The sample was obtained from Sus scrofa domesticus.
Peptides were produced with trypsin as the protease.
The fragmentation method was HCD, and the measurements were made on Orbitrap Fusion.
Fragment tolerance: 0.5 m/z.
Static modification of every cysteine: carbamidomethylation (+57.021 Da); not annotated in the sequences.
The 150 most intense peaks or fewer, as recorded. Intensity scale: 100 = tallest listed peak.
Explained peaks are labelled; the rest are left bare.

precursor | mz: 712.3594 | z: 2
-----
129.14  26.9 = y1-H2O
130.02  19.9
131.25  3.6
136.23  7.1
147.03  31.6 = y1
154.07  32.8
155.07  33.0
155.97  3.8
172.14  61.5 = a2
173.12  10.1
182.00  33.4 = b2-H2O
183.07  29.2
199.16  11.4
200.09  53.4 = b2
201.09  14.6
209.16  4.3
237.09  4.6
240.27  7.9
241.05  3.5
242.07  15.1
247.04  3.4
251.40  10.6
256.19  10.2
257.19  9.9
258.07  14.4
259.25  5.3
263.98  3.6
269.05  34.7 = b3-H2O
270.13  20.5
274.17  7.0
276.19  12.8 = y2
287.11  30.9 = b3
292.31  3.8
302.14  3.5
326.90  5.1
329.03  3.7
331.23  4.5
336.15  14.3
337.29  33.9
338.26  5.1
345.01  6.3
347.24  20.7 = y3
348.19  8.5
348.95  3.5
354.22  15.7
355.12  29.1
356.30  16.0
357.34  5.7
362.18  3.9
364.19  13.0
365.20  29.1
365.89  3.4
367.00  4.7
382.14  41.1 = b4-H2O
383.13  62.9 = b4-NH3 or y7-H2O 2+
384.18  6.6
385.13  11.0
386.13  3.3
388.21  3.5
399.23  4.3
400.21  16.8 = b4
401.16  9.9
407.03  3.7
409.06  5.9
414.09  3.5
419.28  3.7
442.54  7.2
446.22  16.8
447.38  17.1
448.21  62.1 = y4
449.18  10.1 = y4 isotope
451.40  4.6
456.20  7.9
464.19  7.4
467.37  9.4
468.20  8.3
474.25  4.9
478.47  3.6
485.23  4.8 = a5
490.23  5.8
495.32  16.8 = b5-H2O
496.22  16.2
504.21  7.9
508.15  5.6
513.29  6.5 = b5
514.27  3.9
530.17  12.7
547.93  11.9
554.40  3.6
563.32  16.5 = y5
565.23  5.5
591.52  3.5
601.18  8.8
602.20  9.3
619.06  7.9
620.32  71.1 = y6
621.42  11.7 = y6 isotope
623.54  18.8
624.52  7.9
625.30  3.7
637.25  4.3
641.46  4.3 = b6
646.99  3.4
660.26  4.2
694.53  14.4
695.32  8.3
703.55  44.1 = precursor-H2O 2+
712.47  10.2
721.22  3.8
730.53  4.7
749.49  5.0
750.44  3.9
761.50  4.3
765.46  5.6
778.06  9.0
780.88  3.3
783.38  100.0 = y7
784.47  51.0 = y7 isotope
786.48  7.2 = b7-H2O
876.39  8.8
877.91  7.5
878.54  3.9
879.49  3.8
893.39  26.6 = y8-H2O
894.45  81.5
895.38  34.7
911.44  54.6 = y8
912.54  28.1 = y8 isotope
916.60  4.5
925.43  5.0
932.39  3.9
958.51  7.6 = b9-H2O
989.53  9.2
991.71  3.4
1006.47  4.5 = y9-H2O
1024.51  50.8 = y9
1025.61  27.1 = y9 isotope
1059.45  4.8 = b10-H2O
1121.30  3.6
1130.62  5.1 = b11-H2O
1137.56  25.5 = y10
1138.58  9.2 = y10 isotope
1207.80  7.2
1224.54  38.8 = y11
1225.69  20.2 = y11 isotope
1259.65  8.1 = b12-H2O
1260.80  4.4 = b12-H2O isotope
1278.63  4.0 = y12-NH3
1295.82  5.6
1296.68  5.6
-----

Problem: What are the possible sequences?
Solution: QASLLQYGDTAEK
Estimated confidence: 99%

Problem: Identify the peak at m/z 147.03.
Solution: At m/z 147.03 the ion is y1, which denotes the last residue (K), charge 1+.

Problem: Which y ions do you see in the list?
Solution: y1, y2, y3, y4, y5, y6, y7, y8, y9, y10 and y11.

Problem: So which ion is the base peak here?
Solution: At m/z 783.38: y7, corresponding to the last 7 residues (YGDTAEK), charge 1+.

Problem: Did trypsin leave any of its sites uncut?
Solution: It has none.